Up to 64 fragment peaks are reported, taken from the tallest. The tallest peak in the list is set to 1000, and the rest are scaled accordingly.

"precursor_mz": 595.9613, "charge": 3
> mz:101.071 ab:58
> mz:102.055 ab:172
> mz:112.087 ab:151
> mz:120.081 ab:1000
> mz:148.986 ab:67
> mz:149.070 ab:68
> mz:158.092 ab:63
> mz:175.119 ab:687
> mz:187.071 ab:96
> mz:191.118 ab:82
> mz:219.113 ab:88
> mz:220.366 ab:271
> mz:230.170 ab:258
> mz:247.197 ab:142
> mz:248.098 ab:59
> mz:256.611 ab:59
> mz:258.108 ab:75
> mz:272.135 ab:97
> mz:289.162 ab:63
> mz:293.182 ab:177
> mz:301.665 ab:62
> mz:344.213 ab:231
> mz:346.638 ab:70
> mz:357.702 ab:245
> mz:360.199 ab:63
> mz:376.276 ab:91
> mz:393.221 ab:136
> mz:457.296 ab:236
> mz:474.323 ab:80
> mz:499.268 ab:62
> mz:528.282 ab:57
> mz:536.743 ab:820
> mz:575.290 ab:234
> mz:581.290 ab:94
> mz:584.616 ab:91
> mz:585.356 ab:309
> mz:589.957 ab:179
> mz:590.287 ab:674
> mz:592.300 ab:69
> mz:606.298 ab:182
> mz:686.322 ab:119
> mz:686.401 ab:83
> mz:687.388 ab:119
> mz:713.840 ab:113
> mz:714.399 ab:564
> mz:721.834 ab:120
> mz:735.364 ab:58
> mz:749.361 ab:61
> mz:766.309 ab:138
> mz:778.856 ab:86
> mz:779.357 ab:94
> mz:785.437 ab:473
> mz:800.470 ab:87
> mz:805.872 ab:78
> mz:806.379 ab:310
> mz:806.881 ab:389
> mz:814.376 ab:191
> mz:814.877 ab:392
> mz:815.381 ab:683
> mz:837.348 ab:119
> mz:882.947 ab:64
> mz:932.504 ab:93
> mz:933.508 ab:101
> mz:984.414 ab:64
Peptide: (tmt)-NLQEAFAGESQANR with a sodium ion in place of a proton (+21.982 Da); the site is not settled
ID confidence: 0.90
Organism: Oceanidesulfovibrio marinus
Measured neutral mass: 1784.862 Da
Matched peaks:
101.071,immonium Q
102.055,immonium E
112.087,immonium R-17
120.081,immonium F
158.092,y1-17
175.119,y1
191.118,internal-AF-28
219.113,internal-AF
230.170,cleaved tag
258.108,internal-QE
272.135,y2-17
289.162,y2
344.213,b1
360.199,y3
457.296,b2
536.743,y10^2+
575.290,y5
585.356,b3
589.957,precursor-18^3+
590.287,precursor-17^3+
686.401,a4
714.399,b4
721.834,y13^2+
766.309,y7-17
785.437,b5
837.348,y8-17
932.504,b6
933.508,b6 isotope
984.414,y9-17

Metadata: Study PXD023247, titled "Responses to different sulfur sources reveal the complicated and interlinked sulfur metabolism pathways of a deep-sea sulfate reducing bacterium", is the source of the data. The biological source of the sample is Oceanidesulfovibrio marinus. Sample details: run type: fraction series; strain: CS1; material: cells. Protein cleavage by trypsin. Acquired on Q Exactive Plus with HCD.